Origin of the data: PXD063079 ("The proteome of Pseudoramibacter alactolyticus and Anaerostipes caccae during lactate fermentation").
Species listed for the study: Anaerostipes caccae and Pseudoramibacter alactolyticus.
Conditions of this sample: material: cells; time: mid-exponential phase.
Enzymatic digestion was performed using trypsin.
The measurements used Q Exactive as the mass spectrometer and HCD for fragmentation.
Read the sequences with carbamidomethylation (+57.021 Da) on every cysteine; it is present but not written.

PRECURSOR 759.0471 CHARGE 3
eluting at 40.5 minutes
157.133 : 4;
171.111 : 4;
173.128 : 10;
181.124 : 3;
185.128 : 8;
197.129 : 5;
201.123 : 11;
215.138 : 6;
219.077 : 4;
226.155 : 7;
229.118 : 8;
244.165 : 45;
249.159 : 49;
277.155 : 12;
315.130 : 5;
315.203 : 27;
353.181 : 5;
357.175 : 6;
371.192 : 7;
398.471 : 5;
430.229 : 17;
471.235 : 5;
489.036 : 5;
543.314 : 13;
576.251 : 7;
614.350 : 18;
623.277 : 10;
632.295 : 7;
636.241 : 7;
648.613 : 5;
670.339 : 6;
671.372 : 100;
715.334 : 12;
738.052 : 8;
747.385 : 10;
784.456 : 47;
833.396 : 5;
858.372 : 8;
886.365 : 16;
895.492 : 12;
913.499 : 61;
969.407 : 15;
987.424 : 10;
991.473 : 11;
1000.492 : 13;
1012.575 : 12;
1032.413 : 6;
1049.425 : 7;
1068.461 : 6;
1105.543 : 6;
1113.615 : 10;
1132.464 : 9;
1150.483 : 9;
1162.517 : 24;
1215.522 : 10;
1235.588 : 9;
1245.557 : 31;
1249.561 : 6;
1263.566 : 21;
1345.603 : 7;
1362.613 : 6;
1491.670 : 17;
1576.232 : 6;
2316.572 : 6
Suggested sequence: IYGYLHDNGETVELGALDAPK, probability 0.99
Modifications: none
Molecular formula: C102H155N25O34
Share of listed intensity explained: 72%
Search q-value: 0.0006
Protein: Ferritin (HMP0721_1703, E6MHZ8)
Residues: 56-76
Protein's organism: Pseudoramibacter alactolyticus
Order not fixed by the main ion series: I1-Y2, G3-H6, D7-E10, P20-K21
Fragment matches: {"y7": 671.372, "y9": 913.499, "a2": 249.159, "y8": 784.456, "y2": 244.165, "b11-H2O": 1245.557, "y3": 315.203, "b10": 1162.517, "b11": 1263.566, "y6": 614.350, "y4": 430.229, "b13": 1491.670, "y5": 543.314, "b2": 277.155, "y10": 1012.575, "y9-H2O": 895.492, "internal TV": 201.123, "y19-NH3²⁺": 991.473, "b11-H2O²⁺": 623.277, "internal TV-CO": 173.128, "b6": 747.385, "y11": 1113.615, "internal AL": 185.128, "internal VE": 229.118, "b12-NH3": 1345.603, "y2-H2O": 226.155, "internal ELGA": 371.192, "internal GALD": 357.175, "internal GYLH": 471.235, "internal AL-CO": 157.133, "internal LG": 171.111}